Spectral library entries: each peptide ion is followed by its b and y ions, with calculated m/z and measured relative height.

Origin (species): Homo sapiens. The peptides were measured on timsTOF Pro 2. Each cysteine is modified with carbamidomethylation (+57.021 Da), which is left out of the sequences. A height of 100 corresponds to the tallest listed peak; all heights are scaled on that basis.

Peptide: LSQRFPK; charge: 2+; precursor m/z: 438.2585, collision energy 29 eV
244.166;24.4 y2,
391.234;23.9 y3,
485.283;21.6 b4,
547.335;15.8 y4,
632.352;22.6 b5,
675.394;29.6 y5,
729.404;21.0 b6,
762.426;100.0 y6

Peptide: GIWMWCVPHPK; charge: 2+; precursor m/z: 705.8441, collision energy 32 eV
244.166;76.8 y2,
357.192;82.1 b3,
478.277;91.4 y4,
488.233;47.7 b4,
577.346;67.5 y5,
674.312;68.9 b5,
737.376;100.0 y6,
834.343;56.9 b6,
923.456;100.0 y7,
933.411;41.1 b7,
1030.464;68.2 b8,
1054.496;67.5 y8,
1167.523;66.2 b9,
1240.575;49.7 y9

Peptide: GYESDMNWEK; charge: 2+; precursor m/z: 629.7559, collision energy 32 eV
276.155;60.8 y2,
350.135;31.4 b3,
437.167;72.6 b4,
462.235;34.0 y3,
576.278;24.2 y4,
707.318;22.9 y5,
797.277;30.7 b7,
822.345;32.7 y6,
909.377;100.0 y7,
1038.420;41.8 y8

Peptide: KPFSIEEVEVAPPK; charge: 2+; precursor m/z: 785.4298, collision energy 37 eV
226.155;62.1 b2,
341.218;100.0 y3,
373.223;25.3 b3,
511.324;34.3 y5,
739.435;36.1 y7,
831.425;64.5 b7,
868.477;35.5 y8,
997.520;48.2 y9,
1059.536;24.7 b9,
1158.604;6.0 b10,
1229.641;65.0 b11,
1344.705;19.9 y12

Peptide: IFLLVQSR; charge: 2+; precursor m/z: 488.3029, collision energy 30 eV
261.160;65.0 b2,
374.244;36.0 b3,
390.210;73.4 y3,
489.278;75.4 y4,
602.362;100.0 y5,
714.455;16.7 b6,
715.446;60.6 y6,
862.515;43.8 y7

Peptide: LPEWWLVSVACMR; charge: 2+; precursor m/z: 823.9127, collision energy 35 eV
340.187;63.6 b3,
466.190;58.5 y3,
526.266;52.8 b4,
537.227;61.4 y4,
723.328;77.3 y6,
822.396;68.8 y7,
825.429;80.7 b6,
924.498;37.5 b7,
935.480;66.5 y8,
1011.530;71.6 b8,
1121.559;100.0 y9,
1307.639;40.3 y10

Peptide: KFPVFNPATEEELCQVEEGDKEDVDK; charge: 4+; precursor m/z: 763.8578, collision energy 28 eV
361.208;32.3 y3,
367.205;2.7 b6^2+,
415.732;51.0 b7^2+,
451.250;37.3 b8^2+,
472.292;31.2 b4,
501.774;55.0 b9^2+,
517.735;24.5 y9^2+,
582.257;19.8 y10^2+,
619.360;32.0 b5,
630.817;100.0 b11^2+,
695.338;38.5 b12^2+,
695.820;38.5 y12^2+,
733.373;27.0 y6,
733.403;37.5 b6,
751.880;13.7 b13^2+,
775.836;40.7 y13^2+,
830.456;20.8 b7,
832.378;30.2 y14^2+,
896.899;30.2 y15^2+,
901.493;30.2 b8,
961.420;38.0 y16^2+,
1002.541;7.0 b9,
1025.942;2.5 y17^2+,
1076.465;81.0 y18^2+,
1111.984;23.5 y19^2+,
1131.583;16.2 b10,
1160.510;65.8 y20^2+,
1160.526;26.5 b20^2+,
1389.668;4.7 b12

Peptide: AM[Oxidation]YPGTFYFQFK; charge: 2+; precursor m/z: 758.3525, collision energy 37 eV
219.080;100.0 b2,
382.143;80.2 b3,
732.372;69.4 y5,
980.488;42.1 y7,
1037.509;22.3 y8,
1134.562;28.9 y9,
1297.625;38.0 y10